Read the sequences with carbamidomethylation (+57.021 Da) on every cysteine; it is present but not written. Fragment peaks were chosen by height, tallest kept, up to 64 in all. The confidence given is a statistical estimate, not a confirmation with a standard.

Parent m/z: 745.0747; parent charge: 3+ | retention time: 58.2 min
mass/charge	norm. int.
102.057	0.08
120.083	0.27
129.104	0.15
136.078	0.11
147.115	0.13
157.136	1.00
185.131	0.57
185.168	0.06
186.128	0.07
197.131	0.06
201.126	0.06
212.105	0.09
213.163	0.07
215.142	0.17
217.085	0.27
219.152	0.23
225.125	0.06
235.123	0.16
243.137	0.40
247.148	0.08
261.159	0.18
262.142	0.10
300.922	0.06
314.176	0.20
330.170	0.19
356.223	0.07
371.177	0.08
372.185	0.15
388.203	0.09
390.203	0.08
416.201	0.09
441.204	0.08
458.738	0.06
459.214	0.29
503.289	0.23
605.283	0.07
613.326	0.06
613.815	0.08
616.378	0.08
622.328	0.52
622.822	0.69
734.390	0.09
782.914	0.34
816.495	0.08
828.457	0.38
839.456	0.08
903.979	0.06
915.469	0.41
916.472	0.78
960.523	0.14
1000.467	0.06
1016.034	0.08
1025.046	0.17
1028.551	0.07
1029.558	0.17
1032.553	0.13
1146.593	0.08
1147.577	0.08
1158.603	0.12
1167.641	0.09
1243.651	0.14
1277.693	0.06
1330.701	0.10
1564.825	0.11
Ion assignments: 147.12 is y_1 +K, 261.16 is y_2 +N, 390.20 is y_3 +E, 503.29 is y_4 +L, 616.38 is y_5 +I, 816.50 is y_7 +SL, 1167.64 is y_10 +STY, 1330.70 is y_11 +Y, 734.39 is y_12 2+ +H, 1564.83 is y_13 +P, 782.91 is y_13 2+, 839.46 is y_14 2+ +L, 903.98 is y_15 2+ +E, 960.52 is y_16 2+ +L, 1025.05 is y_17 2+ +E, 185.13 is b_2 +AL, 314.18 is b_3 +E, 129.10 is y_1-H2O, 1016.03 is y_17-H2O 2+, 157.14 is a_2, 201.13 is int(SL), 215.14 is int(LE-CO), 225.13 is int(LE-H2O), 235.12 is int(PH), 243.14 is int(LE), 356.22 is int(LEL), 102.06 is imm. E, 136.08 is imm. Y
Top hit: ALELELPHYSTYSLILENK
Probability correct: 99%
Also possible: none
Monoisotopic mass: 2232.1678 Da; Precursor mass error: +15.4 ppm; Matched intensity: 45%

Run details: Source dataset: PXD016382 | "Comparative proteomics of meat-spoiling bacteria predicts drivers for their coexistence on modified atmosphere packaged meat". The sample: material: bacterial cells; medium: meat simulation medium; time: exponential growth phase. Cleavage enzyme: trypsin. Recorded with HCD fragmentation (instrument: Q Exactive HF-X).